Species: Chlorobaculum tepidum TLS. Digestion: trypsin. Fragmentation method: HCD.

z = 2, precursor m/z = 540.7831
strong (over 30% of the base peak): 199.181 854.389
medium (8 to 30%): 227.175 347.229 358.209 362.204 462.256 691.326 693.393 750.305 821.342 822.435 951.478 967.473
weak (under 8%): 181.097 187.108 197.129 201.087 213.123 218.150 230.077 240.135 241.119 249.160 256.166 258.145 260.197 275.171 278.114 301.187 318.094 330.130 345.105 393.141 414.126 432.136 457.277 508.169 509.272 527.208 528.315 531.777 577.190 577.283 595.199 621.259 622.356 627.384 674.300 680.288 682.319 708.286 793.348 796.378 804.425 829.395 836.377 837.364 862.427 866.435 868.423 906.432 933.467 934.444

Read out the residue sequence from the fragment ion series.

For precursor m/z 540.7831 and charge 2+: neutral mass 1079.552 Da.

Take water plus a proton (19.018) as the start and read the y series from the C-terminus:
y2 260.197: +241.179 = tentatively K + L/I, order unknown
y3 347.229: +87.032 = S
y4 462.256: +115.027 = D
y5 577.283: +115.027 = D
y6 691.326: +114.043 = N
y7 854.389: +163.063 = Y
y8 967.473: +113.084 = L/I
Step from the last y ion to MH+: 113.09 = L/I

For the b series, read from the N-terminus and start from a proton (1.007):
b2 227.175: +226.168 = a mass that would fit L/I + L/I
b(n) 934.444: +707.269 = a stretch that the mass alone does not identify
The whole peptide (MH+ - H2O) lies 128.10 above the last b ion, matching K

From b 934.444, y 260.197 and the neutral mass: 113.07 = L/I

IIYNDDSLK, calculated mass 1079.550 Da, is the peptide that was matched. The steps do not tell L from I, so the letters chosen there are not shown by the ladders.

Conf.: very high
Annotated peaks: 199.181 -> a(2)+, 227.175 -> b(2)+, 230.077 -> int. ND, 260.197 -> y(2)+, 278.114 -> int. YN, 318.094 -> int. DDS, 345.105 -> int. NDD, 347.229 -> y(3)+, 393.141 -> int. YND, 432.136 -> int. NDDS, 462.256 -> y(4)+, 508.169 -> int. YNDD, 531.777 -> prec-H2O++, 577.283 -> y(5)+, 674.300 -> y(6)-NH3+, 691.326 -> y(6)+, 836.377 -> y(7)-H2O+, 837.364 -> y(7)-NH3+, 854.389 -> y(7)+, 934.444 -> b(8)+, 967.473 -> y(8)+